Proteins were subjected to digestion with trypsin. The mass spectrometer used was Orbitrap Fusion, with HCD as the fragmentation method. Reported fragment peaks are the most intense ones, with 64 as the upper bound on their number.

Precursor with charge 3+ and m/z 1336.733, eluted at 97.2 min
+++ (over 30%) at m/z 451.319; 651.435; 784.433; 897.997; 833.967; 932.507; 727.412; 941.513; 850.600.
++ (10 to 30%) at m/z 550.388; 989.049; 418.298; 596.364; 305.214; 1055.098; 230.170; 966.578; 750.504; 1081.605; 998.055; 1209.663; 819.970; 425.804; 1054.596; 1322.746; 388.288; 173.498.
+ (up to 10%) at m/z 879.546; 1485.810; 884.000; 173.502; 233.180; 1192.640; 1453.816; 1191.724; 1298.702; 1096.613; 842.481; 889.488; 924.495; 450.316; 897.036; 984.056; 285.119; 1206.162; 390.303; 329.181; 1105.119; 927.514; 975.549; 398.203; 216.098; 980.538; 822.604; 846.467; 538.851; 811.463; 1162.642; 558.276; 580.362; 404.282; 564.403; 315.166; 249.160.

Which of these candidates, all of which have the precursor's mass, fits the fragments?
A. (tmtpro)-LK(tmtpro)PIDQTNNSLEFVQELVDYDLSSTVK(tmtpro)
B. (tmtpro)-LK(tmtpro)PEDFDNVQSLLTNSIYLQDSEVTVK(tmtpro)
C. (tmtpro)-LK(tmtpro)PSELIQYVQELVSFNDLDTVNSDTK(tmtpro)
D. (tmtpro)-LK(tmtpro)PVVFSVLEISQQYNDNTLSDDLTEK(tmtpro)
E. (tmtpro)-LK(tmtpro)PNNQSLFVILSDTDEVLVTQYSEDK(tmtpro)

B, which is (tmtpro)-LK(tmtpro)PEDFDNVQSLLTNSIYLQDSEVTVK(tmtpro). Ion matches (b and y): 7 for A, 25 for B, 4 for C, 5 for D and 5 for E.

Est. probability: 0.99
Annotation: 216.098 is internal QS | 305.214 is tag ion | 315.166 is internal VQS | 329.181 is internal QSL | 390.303 is a1 | 418.298 is b1 | 425.804 is b2^2 | 451.319 is y1 | 538.851 is b4^2 | 550.388 is y2 | 596.364 is b5^2 | 651.435 is y3 | 727.412 is b7^2 | 750.504 is y4 | 784.433 is b8^2 | 822.604 is a2 | 833.967 is b9^2 | 850.600 is b2 | 879.546 is y5 | 889.488 is b10-17^2 | 897.997 is b10^2 | 932.507 is b11-18^2 | 941.513 is b11^2 | 966.578 is y6 | 989.049 is b12-18^2 | 998.055 is b12^2 | 1054.596 is b13^2 | 1055.098 is y16-18^2 | 1081.605 is y7 | 1096.613 is b14-17^2 | 1105.119 is b14^2 | 1162.642 is y18-18^2 | 1191.724 is b5 | 1192.640 is y8-17 | 1209.663 is y8 | 1322.746 is y9 | 1453.816 is b7 | 1485.810 is y10